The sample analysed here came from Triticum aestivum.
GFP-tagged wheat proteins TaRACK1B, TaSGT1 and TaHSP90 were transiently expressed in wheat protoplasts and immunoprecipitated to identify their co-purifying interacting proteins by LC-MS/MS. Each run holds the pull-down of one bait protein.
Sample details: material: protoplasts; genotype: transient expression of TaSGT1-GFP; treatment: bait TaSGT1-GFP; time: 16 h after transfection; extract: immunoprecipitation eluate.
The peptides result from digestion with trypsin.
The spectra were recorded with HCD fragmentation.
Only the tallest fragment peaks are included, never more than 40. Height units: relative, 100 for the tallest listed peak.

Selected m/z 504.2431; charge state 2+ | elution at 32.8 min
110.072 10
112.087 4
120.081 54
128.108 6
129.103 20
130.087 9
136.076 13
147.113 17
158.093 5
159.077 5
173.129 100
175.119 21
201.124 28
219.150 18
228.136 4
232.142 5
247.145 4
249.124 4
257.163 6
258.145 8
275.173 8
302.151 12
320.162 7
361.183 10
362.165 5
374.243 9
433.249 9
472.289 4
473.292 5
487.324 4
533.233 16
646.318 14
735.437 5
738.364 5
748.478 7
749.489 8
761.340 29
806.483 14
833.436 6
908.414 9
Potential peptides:
* VFDIGDEGR [firm, 99%]
PTMs: none; Chemical formula: C43H66N12O16; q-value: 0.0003; Neutral mass: 1006.472 Da
Fragment assignments:
| m/z | ion |
|---|---|
| 175.12 | y1 |
| 232.14 | y2 |
| 361.18 | y3 |
| 533.23 | y5 |
| 646.32 | y6 |
| 761.34 | y7 |
| 908.41 | y8 |
| 247.15 | b2 |
| 158.09 | y1-NH3 |
| 219.15 | a2 |
| 112.09 | imm R-NH3 |
| 120.08 | imm F |